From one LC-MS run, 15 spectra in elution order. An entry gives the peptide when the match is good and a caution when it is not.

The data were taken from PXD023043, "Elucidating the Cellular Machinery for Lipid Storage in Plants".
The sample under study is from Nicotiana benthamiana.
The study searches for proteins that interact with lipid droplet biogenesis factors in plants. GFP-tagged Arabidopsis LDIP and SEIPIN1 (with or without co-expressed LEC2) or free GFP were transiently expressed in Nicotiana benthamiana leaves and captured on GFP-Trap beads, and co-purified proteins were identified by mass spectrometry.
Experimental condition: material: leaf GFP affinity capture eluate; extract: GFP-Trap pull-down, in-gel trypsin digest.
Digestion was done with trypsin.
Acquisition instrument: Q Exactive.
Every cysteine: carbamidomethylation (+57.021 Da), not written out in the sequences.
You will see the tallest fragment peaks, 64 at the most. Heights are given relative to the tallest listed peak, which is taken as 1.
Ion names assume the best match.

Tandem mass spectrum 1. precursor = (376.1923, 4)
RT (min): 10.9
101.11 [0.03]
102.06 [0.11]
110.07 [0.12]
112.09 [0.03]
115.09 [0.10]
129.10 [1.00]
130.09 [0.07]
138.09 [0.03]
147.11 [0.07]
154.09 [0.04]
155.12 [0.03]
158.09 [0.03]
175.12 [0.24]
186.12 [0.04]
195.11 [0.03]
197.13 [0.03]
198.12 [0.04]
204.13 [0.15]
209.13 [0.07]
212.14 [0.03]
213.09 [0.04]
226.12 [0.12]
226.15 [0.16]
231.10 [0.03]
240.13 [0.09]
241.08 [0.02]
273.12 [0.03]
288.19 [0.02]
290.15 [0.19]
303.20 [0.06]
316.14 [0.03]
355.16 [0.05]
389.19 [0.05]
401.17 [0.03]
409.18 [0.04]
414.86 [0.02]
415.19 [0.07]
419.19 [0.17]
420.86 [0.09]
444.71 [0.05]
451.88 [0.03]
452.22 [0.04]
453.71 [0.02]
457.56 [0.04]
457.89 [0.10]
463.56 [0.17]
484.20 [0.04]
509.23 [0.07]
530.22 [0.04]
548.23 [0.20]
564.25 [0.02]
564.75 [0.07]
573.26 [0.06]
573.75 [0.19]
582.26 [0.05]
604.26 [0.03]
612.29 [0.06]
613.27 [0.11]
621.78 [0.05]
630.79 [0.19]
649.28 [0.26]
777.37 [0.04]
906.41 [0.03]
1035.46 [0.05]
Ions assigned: y1+ +R (175.12), y2+ +D (290.15), y3+ +E (419.19), y4+ +E (548.23), y5+ +T (649.28), y6+ +K (777.37), y6++ (389.19), y7+ +E (906.41), y7++ (453.71), y8+ +E (1035.46), y9++ +Q (582.26), y10++ +P (630.79), y10+++ (420.86), y11+++ +K (463.56), y1-NH3+ (158.09), y2-NH3+ (273.12), y3-H2O+ (401.17), y4-H2O+ (530.22), y5-H2O++ (316.14), y7-H2O++ (444.71), y8-H2O++ (509.23), y9-H2O++ (573.26), y9-NH3++ (573.75), y10-H2O++ (621.78), internal PQ-CO (198.12), internal TE-H2O (213.09), internal PQ (226.12), internal KP (226.15), internal TE (231.10), internal PQE (355.16), internal PQEE (484.20), internal PQEEK (612.29), K immonium (101.11), E immonium (102.06), R-NH3 immonium (112.09)
Peptide call: LKPQEEKTEEDR (99%)
Modifications: none
Monoisotopic mass: 1500.7420 Da
Matched intensity: 54%
Bonds covered: 11 of 11
Residues the ladder does not order: none

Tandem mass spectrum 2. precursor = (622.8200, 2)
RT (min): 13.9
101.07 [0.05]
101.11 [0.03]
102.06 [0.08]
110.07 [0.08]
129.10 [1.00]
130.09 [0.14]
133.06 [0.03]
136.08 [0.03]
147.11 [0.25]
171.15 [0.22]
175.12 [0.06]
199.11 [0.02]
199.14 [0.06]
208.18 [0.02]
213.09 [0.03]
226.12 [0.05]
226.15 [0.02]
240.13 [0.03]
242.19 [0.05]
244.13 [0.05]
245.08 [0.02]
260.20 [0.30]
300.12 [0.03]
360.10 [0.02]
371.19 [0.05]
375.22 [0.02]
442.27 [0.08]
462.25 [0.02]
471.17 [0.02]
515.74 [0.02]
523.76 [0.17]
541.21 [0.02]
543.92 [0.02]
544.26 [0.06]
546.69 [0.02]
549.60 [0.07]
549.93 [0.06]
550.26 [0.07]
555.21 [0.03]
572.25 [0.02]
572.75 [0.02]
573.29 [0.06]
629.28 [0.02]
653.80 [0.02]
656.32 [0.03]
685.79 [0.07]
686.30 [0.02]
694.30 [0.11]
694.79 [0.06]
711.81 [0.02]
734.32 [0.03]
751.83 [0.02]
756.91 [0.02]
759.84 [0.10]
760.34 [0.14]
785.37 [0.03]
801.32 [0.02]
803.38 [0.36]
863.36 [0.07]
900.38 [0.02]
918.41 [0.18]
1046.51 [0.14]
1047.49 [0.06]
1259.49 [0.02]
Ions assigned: y1+ +K (147.11), y4+ +ESV (462.25), y7+ +PED (803.38), y8+ +D (918.41), y9+ +K (1046.51), y9++ (523.76), y10++ +V (573.29), b2+ +VV (199.14), b4+ +KD (442.27), y1-H2O+ (129.10), y1-NH3+ (130.09), y7-H2O+ (785.37), y8-H2O+ (900.38), a2+ (171.15), internal PEDE (471.17), K immonium (101.11), E immonium (102.06)
Peptide call: VVKDPEDESVK (99%)
Modifications: none
Monoisotopic mass: 1243.6296 Da
Matched intensity: 56%
Bonds covered: 6 of 10
Residues the ladder does not order: P5-D7, E8-V10

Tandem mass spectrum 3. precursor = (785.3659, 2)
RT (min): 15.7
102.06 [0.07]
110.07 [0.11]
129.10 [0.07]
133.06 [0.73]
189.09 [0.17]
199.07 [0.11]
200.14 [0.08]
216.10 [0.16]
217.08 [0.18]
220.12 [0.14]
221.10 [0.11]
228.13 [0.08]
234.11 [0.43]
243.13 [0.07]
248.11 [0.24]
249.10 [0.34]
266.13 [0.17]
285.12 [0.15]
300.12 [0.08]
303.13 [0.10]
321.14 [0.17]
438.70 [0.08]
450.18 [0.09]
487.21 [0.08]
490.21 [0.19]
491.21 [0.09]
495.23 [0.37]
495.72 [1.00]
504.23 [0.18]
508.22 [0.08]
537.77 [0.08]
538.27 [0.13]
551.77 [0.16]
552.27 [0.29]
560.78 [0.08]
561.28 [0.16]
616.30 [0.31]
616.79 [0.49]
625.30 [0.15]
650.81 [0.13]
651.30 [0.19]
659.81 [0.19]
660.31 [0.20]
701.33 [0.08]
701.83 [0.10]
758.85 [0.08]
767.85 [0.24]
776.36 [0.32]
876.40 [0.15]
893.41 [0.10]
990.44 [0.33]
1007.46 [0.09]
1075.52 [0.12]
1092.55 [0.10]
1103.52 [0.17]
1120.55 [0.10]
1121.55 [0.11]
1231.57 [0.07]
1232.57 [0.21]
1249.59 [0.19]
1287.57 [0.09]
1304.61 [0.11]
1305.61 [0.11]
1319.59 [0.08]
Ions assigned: -
Peptide call: no reliable match

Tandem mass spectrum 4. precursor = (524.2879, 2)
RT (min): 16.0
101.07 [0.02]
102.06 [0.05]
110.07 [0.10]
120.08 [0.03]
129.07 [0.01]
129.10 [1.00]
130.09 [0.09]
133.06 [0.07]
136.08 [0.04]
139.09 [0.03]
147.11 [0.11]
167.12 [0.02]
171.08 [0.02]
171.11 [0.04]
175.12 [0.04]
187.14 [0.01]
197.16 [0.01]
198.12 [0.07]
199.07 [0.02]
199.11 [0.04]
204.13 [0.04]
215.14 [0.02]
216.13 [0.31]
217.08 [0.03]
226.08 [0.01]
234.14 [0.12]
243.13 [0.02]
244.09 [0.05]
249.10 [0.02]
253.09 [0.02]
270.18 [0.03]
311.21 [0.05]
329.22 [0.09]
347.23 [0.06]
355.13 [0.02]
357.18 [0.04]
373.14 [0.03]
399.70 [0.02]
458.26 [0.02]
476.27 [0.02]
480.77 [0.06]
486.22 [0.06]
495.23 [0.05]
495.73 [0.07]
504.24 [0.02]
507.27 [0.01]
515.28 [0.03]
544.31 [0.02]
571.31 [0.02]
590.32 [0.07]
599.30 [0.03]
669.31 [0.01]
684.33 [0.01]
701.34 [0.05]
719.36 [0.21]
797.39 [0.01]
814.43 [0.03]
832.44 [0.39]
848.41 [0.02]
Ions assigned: y1+ +K (147.11), y2+ +S (234.14), y3+ +L (347.23), y4+ +E (476.27), y5+ +N (590.32), y6+ +E (719.36), y7+ +I (832.44), y8++ +K (480.77), b2+ +SK (216.13), b3+ +I (329.22), b4+ +E (458.26), b6+ +NE (701.34), b7+ +L (814.43), y1-H2O+ (129.10), y1-NH3+ (130.09), b2-H2O+ (198.12), b2-NH3+ (199.11), b3-H2O+ (311.21), p-H2O++ (515.28), internal IE-CO (215.14), internal EN-H2O (226.08), internal IE (243.13), internal EN (244.09), internal ENE-H2O (355.13), internal IEN (357.18), internal ENE (373.14), internal IENE (486.22), E immonium (102.06)
Peptide call: SKIENELSK (90%) or SKLENELSK (5%)
Modifications: none
Monoisotopic mass: 1046.5608 Da
Matched intensity: 78%
Bonds covered: 8 of 8
Residues the ladder does not order: none

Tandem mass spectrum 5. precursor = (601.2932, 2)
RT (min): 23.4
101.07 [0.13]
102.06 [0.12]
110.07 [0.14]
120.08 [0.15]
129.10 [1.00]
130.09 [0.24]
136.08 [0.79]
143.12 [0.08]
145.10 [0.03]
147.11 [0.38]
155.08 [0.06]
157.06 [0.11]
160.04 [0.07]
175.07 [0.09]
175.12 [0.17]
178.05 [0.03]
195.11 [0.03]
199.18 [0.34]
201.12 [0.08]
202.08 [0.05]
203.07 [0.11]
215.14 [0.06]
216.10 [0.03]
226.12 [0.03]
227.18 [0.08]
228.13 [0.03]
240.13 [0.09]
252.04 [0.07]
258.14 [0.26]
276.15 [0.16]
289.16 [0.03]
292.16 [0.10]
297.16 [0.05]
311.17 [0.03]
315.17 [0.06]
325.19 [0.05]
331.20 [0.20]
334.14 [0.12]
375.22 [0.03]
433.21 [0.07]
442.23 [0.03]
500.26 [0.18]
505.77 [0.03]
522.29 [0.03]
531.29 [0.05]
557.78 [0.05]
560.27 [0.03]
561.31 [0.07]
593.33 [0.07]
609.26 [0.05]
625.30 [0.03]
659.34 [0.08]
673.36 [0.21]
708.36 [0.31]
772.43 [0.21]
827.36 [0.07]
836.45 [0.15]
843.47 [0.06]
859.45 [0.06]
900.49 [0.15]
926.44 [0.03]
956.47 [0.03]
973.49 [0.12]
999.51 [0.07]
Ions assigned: y1+ +K (147.11), y2+ +E (276.15), y3+ +V (375.22), y4+ +F (522.29), y5+ +A (593.33), y6+ +D (708.36), y7+ +K (836.45), y8+ +Y (999.51), y8++ (500.26), y9++ +D (557.78), b2+ +SD (203.07), b7+ (827.36), y1-H2O+ (129.10), y1-NH3+ (130.09), y2-H2O+ (258.14), a2+ (175.07), internal YK (292.16), internal KDA (315.17), internal DAF (334.14), internal DAFV (433.21), E immonium (102.06), F immonium (120.08), Y immonium (136.08)
Peptide call: SDYKDAFVEK (99%)
Modifications: none
Monoisotopic mass: 1200.5663 Da
Matched intensity: 58%
Bonds covered: 9 of 9
Residues the ladder does not order: none

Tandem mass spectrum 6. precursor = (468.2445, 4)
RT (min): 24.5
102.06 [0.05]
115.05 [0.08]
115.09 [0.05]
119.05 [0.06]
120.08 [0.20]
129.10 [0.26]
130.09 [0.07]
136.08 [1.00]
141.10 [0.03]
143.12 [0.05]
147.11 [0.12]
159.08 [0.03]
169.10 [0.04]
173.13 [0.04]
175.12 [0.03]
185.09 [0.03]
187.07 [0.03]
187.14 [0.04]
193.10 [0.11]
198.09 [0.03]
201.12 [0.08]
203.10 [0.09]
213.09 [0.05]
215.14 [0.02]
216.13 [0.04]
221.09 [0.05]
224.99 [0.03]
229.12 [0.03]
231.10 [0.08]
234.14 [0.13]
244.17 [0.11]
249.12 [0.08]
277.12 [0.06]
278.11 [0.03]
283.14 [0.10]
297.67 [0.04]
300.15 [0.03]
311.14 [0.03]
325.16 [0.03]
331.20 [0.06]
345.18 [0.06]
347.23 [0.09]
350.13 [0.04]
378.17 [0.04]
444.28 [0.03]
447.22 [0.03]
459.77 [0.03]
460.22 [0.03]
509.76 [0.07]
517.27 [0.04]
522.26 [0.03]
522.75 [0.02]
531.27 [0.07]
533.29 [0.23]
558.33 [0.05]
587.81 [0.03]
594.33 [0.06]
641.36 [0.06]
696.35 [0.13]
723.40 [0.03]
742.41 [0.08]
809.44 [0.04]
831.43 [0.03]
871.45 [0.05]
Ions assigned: y1+ +K (147.11), y2+ +S (234.14), y3+ +L (347.23), y5+ +GE (533.29), y6+ +Y (696.35), y7+ +L (809.44), b2+ +TE (231.10), b4+ +KY (522.26), b7++ +EKN (447.22), b9++ +PA (531.27), b10++ +L (587.81), y1-H2O+ (129.10), y1-NH3+ (130.09), y2-H2O+ (216.13), b2-H2O+ (213.09), b9-NH3++ (522.75), a2+ (203.10), a3+ (331.20), internal PA-CO (141.10), internal GE-CO (159.08), internal PA (169.10), internal LS-CO (173.13), internal GE (187.07), internal YG-CO (193.10), internal LS (201.12), internal YG (221.09), internal GEL (300.15), internal YGE (350.13), E immonium (102.06), Y immonium (136.08)
Peptide call: TEKYEKNPALYGELSK (99%)
Modifications: none
Monoisotopic mass: 1868.9520 Da
Matched intensity: 64%
Bonds covered: 9 of 15
Residues the ladder does not order: T1-E2, K3-Y4, E5-N7, P8-A9, G12-E13

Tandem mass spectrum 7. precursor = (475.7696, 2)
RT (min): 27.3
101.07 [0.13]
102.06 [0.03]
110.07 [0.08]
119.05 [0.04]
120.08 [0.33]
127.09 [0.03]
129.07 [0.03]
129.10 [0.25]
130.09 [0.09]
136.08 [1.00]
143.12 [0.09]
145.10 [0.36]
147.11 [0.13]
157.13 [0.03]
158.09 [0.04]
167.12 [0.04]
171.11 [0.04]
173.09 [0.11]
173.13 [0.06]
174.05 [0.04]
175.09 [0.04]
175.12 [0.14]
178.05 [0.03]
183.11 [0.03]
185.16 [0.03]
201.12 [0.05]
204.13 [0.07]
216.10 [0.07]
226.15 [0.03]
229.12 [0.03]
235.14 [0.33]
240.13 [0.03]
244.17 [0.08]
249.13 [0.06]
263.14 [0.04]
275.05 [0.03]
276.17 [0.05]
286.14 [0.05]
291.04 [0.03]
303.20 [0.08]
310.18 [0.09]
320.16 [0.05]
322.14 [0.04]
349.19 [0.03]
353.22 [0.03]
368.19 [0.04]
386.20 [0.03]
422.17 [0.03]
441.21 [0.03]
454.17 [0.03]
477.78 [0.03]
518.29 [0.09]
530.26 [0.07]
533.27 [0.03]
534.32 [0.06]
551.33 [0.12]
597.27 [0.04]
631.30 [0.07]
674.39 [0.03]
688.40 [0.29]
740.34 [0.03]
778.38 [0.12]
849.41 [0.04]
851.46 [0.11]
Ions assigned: y1+ +K (147.11), y2+ +G (204.13), y3+ +V (303.20), y5+ +SQ (518.29), y7+ +GL (688.40), y8+ +Y (851.46), b2+ +VY (263.14), b3+ +G (320.16), y1-H2O+ (129.10), y1-NH3+ (130.09), a2+ (235.14), internal GL-CO (143.12), internal GL (171.11), internal LS-CO (173.13), internal LS-H2O (183.11), internal LS (201.12), internal SQ (216.10), internal GLSQ (386.20), Q immonium (101.07), Y immonium (136.08)
Peptide call: VYGLSQVGK (99%)
Modifications: none
Monoisotopic mass: 949.5233 Da
Matched intensity: 53%
Bonds covered: 7 of 8
Residues the ladder does not order: S5-Q6

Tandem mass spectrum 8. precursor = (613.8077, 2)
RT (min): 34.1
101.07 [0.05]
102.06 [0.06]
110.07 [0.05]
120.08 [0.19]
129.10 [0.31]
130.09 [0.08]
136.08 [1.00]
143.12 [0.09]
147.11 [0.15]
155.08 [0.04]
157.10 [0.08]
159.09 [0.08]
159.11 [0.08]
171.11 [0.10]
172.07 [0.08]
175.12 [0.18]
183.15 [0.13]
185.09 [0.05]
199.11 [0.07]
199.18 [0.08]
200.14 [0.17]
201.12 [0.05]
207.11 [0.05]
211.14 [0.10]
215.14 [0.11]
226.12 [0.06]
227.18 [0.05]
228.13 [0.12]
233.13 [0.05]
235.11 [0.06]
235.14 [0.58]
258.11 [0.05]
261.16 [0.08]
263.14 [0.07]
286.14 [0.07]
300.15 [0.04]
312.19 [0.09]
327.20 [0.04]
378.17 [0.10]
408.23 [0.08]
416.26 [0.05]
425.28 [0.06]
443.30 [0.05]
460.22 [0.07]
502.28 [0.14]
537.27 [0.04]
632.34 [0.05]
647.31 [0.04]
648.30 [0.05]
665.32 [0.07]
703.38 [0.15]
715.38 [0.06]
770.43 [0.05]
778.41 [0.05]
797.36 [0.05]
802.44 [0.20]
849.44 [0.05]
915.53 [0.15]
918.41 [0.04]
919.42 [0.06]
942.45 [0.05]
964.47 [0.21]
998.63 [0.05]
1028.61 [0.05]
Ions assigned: y1+ +K (147.11), y2+ +N (261.16), y3+ +F (408.23), y4+ +E (537.27), y5+ +Q (665.32), y6+ +I (778.41), y7+ +A (849.44), y8+ +D (964.47), b2+ +YV (263.14), b3+ +D (378.17), y1-H2O+ (129.10), y1-NH3+ (130.09), y5-H2O+ (647.31), y5-NH3+ (648.30), a2+ (235.14), internal QE (258.11), internal VDA (286.14), internal DAI (300.15), Q immonium (101.07), E immonium (102.06), F immonium (120.08), Y immonium (136.08)
Peptide call: YVDAIQEFNK (99%)
Modifications: none
Monoisotopic mass: 1225.5979 Da
Matched intensity: 50%
Bonds covered: 8 of 9
Residues the ladder does not order: Y1-V2

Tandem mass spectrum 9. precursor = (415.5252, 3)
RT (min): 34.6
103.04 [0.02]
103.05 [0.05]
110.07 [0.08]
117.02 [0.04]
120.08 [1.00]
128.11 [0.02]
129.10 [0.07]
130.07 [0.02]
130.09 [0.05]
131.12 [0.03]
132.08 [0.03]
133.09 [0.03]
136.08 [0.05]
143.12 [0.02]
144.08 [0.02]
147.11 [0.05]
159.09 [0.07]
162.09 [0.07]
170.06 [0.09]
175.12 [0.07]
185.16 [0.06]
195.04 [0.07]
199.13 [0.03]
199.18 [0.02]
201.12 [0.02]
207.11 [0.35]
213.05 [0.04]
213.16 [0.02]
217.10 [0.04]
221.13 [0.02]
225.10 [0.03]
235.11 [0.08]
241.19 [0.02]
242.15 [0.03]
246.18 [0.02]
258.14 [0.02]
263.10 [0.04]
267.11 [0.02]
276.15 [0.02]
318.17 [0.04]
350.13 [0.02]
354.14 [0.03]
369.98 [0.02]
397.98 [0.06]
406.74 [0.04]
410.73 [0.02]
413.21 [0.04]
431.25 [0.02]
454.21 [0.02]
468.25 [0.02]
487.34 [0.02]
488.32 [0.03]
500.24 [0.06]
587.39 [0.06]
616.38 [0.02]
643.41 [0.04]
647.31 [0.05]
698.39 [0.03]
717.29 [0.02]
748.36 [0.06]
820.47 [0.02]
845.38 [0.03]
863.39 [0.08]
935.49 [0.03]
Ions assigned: y1+ +K (147.11), y2+ +E (276.15), y3+ +H (413.21), y3++ (207.11), y4+ +S (500.24), y5+ +F (647.31), y6+ +T (748.36), y7+ +D (863.39), b2+ +FS (235.11), y1-H2O+ (129.10), y1-NH3+ (130.09), y2-H2O+ (258.14), y7-H2O+ (845.38), b2-H2O+ (217.10), internal SH (225.10), internal FD (263.10), internal HE (267.11), internal SFD (350.13), internal SHE (354.14), H immonium (110.07), F immonium (120.08)
Peptide call: FSFDTFSHEK (99%)
Modifications: none
Monoisotopic mass: 1243.5510 Da
Matched intensity: 60%
Bonds covered: 8 of 9
Residues the ladder does not order: F1-S2

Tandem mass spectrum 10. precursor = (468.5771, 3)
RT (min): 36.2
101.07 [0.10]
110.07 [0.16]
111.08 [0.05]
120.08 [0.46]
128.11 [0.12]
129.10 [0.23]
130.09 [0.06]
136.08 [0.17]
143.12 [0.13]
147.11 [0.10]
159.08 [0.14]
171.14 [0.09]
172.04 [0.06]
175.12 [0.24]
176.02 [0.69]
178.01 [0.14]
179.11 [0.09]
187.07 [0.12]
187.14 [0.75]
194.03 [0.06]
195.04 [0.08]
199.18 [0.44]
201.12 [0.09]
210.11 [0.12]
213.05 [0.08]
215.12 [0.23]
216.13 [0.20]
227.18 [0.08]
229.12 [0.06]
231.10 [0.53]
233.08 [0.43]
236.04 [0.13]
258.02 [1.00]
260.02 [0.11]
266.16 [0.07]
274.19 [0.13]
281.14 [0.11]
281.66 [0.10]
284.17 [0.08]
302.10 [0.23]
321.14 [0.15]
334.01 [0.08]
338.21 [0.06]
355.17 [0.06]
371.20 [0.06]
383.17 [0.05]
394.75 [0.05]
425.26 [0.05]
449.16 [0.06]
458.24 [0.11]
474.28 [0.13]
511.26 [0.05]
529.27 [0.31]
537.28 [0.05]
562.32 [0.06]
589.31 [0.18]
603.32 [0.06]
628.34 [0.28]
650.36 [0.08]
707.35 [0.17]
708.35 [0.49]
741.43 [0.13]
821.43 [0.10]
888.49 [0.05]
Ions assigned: y1+ +K (147.11), y2+ +H (284.17), y3+ +S (371.20), y4+ +S (458.24), y5+ +A (529.27), y6+ +V (628.34), y7+ +L (741.43), y8+ +F (888.49), y1-H2O+ (129.10), y1-NH3+ (130.09), y2-H2O+ (266.16), y5-H2O+ (511.26), a2+ (187.14), internal DAD (302.10), internal ASSH (383.17), H immonium (110.07), F immonium (120.08)
Peptide call: TLDADFLVASSHK (99%)
Modifications: none
Monoisotopic mass: 1402.7092 Da
Matched intensity: 29%
Bonds covered: 8 of 12
Residues the ladder does not order: T1-D5

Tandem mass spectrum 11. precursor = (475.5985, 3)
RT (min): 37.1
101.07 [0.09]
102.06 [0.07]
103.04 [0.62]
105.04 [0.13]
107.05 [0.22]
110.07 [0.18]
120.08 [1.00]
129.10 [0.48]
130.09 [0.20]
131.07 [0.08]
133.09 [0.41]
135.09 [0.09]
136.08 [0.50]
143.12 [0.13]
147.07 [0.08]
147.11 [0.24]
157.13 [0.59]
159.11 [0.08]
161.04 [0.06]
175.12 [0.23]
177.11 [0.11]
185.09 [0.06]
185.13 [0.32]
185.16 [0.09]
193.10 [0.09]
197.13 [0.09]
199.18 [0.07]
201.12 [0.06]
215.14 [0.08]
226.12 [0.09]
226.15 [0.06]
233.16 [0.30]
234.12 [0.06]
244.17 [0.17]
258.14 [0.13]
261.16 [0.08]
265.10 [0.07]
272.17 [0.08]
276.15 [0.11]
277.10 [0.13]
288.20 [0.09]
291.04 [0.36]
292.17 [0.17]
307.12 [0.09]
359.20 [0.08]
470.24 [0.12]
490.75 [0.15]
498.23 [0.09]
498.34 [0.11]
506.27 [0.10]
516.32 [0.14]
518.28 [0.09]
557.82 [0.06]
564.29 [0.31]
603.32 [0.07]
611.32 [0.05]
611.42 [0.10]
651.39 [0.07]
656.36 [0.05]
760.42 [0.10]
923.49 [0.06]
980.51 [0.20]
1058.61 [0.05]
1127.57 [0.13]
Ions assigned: y1+ +K (147.11), y2+ +E (276.15), y4+ +LE (518.28), y6+ +NK (760.42), y7+ +Y (923.49), y8+ +G (980.51), y8++ (490.75), y9+ +F (1127.57), y9++ (564.29), y11++ +AI (656.36), b2+ +LA (185.13), y1-H2O+ (129.10), y1-NH3+ (130.09), y2-H2O+ (258.14), a2+ (157.13), E immonium (102.06), F immonium (120.08), Y immonium (136.08)
Peptide call: LAIFGYNKLEEK (99%)
Modifications: none
Monoisotopic mass: 1423.7711 Da
Matched intensity: 45%
Bonds covered: 9 of 11
Residues the ladder does not order: N7-K8, L9-E10

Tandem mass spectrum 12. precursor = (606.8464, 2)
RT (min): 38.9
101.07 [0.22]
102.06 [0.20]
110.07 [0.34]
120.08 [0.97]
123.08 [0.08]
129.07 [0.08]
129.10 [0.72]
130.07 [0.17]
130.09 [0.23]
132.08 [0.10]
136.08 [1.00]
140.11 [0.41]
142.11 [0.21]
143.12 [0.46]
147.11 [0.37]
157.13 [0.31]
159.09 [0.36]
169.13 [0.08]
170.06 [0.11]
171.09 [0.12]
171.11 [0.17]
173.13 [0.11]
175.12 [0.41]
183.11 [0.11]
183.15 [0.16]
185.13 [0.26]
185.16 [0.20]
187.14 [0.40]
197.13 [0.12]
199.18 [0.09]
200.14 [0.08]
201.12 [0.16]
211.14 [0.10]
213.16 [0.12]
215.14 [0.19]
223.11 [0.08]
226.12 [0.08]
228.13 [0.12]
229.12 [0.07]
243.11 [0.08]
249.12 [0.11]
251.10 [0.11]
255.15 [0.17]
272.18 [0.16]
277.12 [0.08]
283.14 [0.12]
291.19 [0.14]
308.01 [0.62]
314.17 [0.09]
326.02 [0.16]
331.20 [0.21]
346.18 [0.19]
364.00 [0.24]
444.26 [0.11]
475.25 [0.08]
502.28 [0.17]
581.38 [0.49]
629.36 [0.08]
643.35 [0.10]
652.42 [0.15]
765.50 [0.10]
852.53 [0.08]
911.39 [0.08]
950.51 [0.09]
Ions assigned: y1+ +K (147.11), y3+ +PS (331.20), b2+ +AL (185.13), b3+ +E (314.17), y1-H2O+ (129.10), y1-NH3+ (130.09), a2+ (157.13), Q immonium (101.07), E immonium (102.06)
Peptide call: ALEVQILDPSK (90%)
Modifications: none
Monoisotopic mass: 1211.6762 Da
Matched intensity: 19%
Bonds covered: 4 of 10
Residues the ladder does not order: A1-L2, V4-D8, P9-S10

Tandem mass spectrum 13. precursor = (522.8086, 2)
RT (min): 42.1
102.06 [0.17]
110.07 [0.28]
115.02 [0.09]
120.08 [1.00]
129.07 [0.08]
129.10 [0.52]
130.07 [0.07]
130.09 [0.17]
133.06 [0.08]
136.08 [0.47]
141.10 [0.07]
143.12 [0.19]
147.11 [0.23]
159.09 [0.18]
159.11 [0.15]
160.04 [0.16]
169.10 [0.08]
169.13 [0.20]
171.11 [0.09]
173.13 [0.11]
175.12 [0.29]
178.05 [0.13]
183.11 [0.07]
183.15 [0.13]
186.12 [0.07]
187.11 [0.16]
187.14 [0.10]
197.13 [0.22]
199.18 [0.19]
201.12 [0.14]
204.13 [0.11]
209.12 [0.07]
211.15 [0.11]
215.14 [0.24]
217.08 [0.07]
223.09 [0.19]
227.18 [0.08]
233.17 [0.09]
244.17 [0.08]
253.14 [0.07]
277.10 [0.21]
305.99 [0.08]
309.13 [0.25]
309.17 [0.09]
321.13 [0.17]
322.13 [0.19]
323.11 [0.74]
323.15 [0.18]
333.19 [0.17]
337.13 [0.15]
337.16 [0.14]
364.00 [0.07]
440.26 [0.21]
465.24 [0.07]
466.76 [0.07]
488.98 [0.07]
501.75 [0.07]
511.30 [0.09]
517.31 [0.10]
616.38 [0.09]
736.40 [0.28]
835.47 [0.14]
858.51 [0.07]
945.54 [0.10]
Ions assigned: y1+ +K (147.11), y2+ +W (333.19), y4+ +AI (517.31), y5+ +V (616.38), y7+ +EI (858.51), y8+ +S (945.54), b2+ +VS (187.11), y1-H2O+ (129.10), y1-NH3+ (130.09), b2-H2O+ (169.10), a2+ (159.11), E immonium (102.06), W immonium (159.09)
Peptide call: VSEIVAIWK (90%)
Modifications: none
Monoisotopic mass: 1043.6015 Da
Matched intensity: 20%
Bonds covered: 6 of 8
Residues the ladder does not order: E3-I4, A6-I7

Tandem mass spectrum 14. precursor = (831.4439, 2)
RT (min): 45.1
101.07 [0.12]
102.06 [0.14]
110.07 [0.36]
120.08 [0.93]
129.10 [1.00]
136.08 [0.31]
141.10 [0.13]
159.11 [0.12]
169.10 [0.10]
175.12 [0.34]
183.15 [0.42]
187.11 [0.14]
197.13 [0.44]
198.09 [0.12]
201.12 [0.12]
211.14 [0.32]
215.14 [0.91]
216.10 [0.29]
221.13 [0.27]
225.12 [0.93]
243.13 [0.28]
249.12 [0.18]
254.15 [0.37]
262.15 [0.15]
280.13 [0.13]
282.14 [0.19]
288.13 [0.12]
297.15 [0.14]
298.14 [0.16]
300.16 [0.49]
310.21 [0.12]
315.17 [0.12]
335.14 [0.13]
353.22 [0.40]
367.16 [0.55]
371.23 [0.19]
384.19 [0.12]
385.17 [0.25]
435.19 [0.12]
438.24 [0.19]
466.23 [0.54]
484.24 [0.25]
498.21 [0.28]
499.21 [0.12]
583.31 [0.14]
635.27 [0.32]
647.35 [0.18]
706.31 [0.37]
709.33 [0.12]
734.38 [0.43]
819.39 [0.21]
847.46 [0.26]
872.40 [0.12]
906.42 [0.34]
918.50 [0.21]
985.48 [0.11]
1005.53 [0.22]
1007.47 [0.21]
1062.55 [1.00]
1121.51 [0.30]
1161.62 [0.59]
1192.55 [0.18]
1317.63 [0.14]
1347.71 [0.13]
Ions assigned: -
Peptide call: unassigned

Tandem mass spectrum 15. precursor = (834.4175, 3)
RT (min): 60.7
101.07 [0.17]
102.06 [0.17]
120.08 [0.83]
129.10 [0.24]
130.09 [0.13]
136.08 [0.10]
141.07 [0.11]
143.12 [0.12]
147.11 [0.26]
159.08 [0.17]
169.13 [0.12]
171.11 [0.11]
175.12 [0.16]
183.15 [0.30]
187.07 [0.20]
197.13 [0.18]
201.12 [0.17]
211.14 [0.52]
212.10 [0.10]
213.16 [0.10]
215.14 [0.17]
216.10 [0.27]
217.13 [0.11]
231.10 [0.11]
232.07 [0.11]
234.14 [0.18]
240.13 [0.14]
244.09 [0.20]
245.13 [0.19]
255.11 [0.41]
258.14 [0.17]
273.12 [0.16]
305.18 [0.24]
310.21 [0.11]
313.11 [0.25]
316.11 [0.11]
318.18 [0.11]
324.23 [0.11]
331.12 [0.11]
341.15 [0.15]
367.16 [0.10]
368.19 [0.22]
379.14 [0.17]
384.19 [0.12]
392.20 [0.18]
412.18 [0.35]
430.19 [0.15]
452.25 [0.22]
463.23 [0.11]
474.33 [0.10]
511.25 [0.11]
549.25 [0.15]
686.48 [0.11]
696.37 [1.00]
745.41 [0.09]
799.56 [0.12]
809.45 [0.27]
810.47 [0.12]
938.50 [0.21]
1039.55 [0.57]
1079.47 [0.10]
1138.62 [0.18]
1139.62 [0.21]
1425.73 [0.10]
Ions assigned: -
Peptide call: unassigned